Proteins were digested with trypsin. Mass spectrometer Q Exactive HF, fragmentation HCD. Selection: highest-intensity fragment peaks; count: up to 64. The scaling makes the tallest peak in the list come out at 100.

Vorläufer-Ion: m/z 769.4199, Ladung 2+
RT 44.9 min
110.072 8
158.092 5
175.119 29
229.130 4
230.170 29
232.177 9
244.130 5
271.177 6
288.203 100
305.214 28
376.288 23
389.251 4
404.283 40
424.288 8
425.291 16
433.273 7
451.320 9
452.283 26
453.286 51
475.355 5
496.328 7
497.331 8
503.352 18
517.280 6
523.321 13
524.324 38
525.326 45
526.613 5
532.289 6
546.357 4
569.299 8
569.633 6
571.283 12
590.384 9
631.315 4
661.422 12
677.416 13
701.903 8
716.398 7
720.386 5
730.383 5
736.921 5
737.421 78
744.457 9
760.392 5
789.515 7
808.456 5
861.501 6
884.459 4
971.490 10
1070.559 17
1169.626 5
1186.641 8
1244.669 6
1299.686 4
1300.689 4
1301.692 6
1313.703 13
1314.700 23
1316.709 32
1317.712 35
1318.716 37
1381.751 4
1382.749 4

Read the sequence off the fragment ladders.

A precursor at m/z 769.4199 with charge 2+ means a neutral mass of 1536.825 Da.

Start at 19.018 (water plus a proton) and follow the y series from the C-terminus:
y1 175.119: +156.101 = R
y2 288.203: +113.084 = L/I
y ion 631.315: +343.112 = a gap that this step does not resolve
y ion 730.383: +99.068 = V
Delta mass, final y ion to intact peptide (MH+): 807.45 = a gap that this step does not resolve

b series, read from the N-terminus, beginning at a proton (1.007):
b1 404.283: +403.276 = V with the terminal +304.21
b2 503.352: +99.069 = V
b3 590.384: +87.032 = S
b4 661.422: +71.038 = A
b5 808.456: +147.034 = M(+15.99)

Combined: [TMTpro]-VVSAM[Oxidation]V[343.112]LR. These steps give only the mass of each gap. Leu and Ile weigh the same, so both are written L.

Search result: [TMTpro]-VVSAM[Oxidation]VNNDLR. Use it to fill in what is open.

343.112 = NND (calculated 343.113)
Total: 1536.825 Da calculated, 1536.825 Da from the precursor.

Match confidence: 0.99
Fragment assignments: 158.092: y1-NH3+; 175.119: y1+; 271.177: y2-NH3+; 288.203: y2+; 305.214: whole tag; 376.288: a1+; 404.283: b1+; 475.355: a2+; 503.352: b2+; 590.384: b3+; 631.315: y5+; 661.422: b4+; 730.383: y6+; 737.421: parent-CH4SO++; 744.457: b5-CH4SO+; 808.456: b5+; 884.459: y8-CH4SO+; 971.490: y9-CH4SO+; 1070.559: y10-CH4SO+; 1186.641: b9-CH4SO+